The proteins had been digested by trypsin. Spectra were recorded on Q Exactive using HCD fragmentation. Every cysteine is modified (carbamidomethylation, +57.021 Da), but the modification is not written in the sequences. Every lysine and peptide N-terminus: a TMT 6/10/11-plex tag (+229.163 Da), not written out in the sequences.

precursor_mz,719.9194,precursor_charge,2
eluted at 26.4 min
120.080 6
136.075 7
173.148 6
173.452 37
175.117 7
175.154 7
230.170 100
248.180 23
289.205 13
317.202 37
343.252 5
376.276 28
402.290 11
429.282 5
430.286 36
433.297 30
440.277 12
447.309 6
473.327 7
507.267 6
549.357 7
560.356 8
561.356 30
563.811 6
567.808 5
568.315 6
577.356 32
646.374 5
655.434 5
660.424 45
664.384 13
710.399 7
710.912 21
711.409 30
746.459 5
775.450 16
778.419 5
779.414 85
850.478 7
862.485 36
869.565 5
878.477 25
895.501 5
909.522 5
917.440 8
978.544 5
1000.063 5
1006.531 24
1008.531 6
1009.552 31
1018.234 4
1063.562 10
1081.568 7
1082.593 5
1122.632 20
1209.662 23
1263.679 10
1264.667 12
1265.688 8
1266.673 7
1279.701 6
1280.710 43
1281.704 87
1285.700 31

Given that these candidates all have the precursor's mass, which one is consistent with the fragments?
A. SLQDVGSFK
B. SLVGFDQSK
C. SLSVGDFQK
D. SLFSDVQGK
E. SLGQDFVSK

D. The b and y ion matches total 6 for A, 6 for B, 6 for C, 16 for D and 6 for E.

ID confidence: high
Assigned peaks:
376.276: y1+
433.297: y2+
561.356: y3+
660.424: y4+
775.450: y5+
862.485: y6+
1009.552: y7+
1122.632: y8+
317.202: b1+
430.286: b2+
577.356: b3+
664.384: b4+
779.414: b5+
878.477: b6+
1006.531: b7+
1063.562: b8+
646.374: b4-H2O+
289.205: a1+
402.290: a2+
549.357: a3+
978.544: a7+
710.912: precursor-H2O++
711.409: precursor-NH3++
120.080: imm. F
230.170: whole tag